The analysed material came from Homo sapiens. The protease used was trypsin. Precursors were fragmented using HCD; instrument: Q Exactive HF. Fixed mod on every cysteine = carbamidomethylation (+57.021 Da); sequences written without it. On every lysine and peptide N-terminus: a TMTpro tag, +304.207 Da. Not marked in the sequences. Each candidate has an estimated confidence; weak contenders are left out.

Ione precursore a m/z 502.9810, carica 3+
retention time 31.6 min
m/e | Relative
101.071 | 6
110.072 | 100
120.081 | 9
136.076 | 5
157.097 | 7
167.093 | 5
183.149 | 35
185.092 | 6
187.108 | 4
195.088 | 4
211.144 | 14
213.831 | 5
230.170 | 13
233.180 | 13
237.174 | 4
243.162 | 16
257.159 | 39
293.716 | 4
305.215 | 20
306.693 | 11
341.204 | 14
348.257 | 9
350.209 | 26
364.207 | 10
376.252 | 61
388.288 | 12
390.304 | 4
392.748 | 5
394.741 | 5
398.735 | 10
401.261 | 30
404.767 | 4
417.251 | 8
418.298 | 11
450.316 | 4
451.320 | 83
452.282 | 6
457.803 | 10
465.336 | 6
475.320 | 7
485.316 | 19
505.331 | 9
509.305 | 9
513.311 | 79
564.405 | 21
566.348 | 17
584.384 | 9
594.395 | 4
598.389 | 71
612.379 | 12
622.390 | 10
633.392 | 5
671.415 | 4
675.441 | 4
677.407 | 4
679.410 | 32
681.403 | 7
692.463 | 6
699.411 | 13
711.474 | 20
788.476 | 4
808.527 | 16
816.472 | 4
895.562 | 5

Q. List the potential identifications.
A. AHVSPLFK, probability 99%

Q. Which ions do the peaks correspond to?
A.
- 110.072: imm(H)
- 120.081: imm(F)
- 157.097: int(SP-CO)
- 183.149: int(PL-CO)
- 185.092: int(SP)
- 187.108: int(VS)
- 211.144: int(PL)
- 257.159: b_2++
- 305.215: tag ion
- 306.693: b_3++
- 341.204: b_4-H2O++
- 348.257: a_1
- 350.209: b_4++
- 376.252: b_1
- 398.735: b_5++
- 404.767: y_4++
- 451.320: y_1
- 485.316: a_2
- 513.311: b_2
- 566.348: y_7++
- 584.384: a_3
- 598.389: y_2
- 612.379: b_3
- 671.415: a_4
- 681.403: b_4-H2O
- 699.411: b_4
- 711.474: y_3
- 808.527: y_4
- 895.562: y_5